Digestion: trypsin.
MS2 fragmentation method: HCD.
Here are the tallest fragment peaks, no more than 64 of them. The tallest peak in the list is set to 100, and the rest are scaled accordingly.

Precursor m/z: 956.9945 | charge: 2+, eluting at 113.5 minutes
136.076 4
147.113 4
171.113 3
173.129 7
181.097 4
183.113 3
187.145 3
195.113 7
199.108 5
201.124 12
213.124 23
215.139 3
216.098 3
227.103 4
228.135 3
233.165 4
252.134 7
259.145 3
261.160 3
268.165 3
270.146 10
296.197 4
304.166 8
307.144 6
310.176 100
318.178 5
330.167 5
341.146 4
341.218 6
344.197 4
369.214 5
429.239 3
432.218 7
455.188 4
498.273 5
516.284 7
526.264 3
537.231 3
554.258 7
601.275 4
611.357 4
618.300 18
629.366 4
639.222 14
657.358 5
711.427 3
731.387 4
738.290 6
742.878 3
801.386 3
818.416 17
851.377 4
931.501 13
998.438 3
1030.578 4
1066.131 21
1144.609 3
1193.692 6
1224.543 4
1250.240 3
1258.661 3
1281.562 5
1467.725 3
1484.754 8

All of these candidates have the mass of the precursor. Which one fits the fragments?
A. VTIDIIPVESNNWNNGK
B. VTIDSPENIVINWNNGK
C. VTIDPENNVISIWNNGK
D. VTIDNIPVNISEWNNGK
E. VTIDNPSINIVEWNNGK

Option C, VTIDPENNVISIWNNGK.

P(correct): 0.99
Ion assignments: 618.30 [y5], 818.42 [y7], 931.50 [y8], 201.12 [b2], 1484.75 [y13], 432.22 [y4], 173.13 [a2], 554.26 [int PENNV], 318.18 [y3], 330.17 [int TID], 147.11 [y1], 455.19 [int PENN], 341.15 [int PEN], 731.39 [y6], 296.20 [b3-H2O], 601.28 [y5-NH3], 1030.58 [y9], 429.24 [b4], 1258.66 [y11], 183.11 [b2-H2O], 742.88 [y13^2], 1144.61 [y10], 1467.73 [y13-NH3], 801.39 [y7-NH3]